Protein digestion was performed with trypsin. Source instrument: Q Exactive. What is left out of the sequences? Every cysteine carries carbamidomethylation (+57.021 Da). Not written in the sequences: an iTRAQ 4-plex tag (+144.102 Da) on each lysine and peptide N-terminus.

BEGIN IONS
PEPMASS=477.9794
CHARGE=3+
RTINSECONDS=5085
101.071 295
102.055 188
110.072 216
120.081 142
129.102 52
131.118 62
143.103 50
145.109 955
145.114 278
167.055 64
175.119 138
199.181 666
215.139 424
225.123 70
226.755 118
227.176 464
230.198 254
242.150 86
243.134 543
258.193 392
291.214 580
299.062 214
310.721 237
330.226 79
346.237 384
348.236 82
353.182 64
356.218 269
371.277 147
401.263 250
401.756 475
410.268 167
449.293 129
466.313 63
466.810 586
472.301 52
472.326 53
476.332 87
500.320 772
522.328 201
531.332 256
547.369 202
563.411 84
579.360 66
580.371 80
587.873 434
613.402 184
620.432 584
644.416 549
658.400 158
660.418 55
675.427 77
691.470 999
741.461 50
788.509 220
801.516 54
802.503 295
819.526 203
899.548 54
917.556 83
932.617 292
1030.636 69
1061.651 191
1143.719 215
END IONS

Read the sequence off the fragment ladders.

Precursor record: m/z 477.9794 | charge 3+ | neutral mass 1430.916 Da.

Beginning at water plus a proton (19.018), read the y ions from the C-terminus:
y1 291.214: +272.196 = K(+144.10)
y2 563.411: +272.197 = K(+144.10)
y3 620.432: +57.021 = G
y4 691.470: +71.038 = A
y5 819.526: +128.056 = Q
y6 932.617: +113.091 = L/I
y7 1061.651: +129.034 = E
MH+ - last y ion: 370.27 = perhaps L/I + L/I, after taking off the terminal +144.10

Reading from the N-terminal end, the b series starts at a proton (1.007):
b1 258.193: +257.186 = L/I with the terminal +144.10
b2 371.277: +113.084 = L/I
b3 500.320: +129.043 = E
b4 613.402: +113.082 = L/I
b5 741.461: +128.059 = Q

Peptide matched to the spectrum: LLELQAGKK, computed mass 1430.919 Da. Caveat: nothing in these steps tells L from I.

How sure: confident
Marked peaks: y1 +K = 291.214, y2 +K = 563.411, y3 +G = 620.432, y3++ = 310.721, y4 +A = 691.470, y4++ = 346.237, y5 +Q = 819.526, y5++ = 410.268, y6 +L = 932.617, y6++ = 466.810, y7 +E = 1061.651, y7++ = 531.332, y8++ +L = 587.873, b1 +L = 258.193, b2 +L = 371.277, b3 +E = 500.320, b4 +L = 613.402, b5 +Q = 741.461, y5-NH3 = 802.503, y5-NH3++ = 401.756, y7-H2O++ = 522.328, y8-NH3++ = 579.360, a1 = 230.198, a3 = 472.326, p-NH3+++ = 472.301, LE-CO internal = 215.139, LE-H2O internal = 225.123, LQ internal = 242.150, LE internal = 243.134, GK internal = 330.226, LEL internal = 356.218, AGK internal = 401.263, Q immonium = 101.071, E immonium = 102.055, intact tag = 145.109